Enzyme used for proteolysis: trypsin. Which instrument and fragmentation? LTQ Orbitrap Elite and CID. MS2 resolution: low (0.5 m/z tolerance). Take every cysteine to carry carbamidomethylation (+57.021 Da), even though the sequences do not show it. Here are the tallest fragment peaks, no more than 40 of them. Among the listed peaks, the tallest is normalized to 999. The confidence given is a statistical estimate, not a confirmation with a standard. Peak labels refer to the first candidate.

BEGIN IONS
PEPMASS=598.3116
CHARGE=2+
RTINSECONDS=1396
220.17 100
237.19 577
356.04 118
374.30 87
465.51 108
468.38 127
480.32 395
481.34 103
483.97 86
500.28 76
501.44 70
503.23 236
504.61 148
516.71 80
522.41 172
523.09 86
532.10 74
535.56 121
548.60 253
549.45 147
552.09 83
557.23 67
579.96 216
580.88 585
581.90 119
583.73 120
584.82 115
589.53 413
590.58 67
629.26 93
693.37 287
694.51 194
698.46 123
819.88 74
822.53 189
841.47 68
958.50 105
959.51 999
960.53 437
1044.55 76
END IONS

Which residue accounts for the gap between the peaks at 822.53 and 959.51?
The spacing of 136.98 matches histidine (H), whose residue mass is 137.06.

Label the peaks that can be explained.
220.17	b2-NH3
237.19	b2
374.30	b3
468.38	y4
480.32	y8²⁺
503.23	b4
522.41	b9²⁺
589.53	precursor-H2O²⁺
693.37	y6
822.53	y7
841.47	b7
959.51	y8
960.53	y8 13C

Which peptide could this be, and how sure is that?
  VHHEPQLSDK(+6) [99%]

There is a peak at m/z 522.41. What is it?
m/z 522.41 is b9²⁺: the first 9 residues (VHHEPQLSD), charge 2+.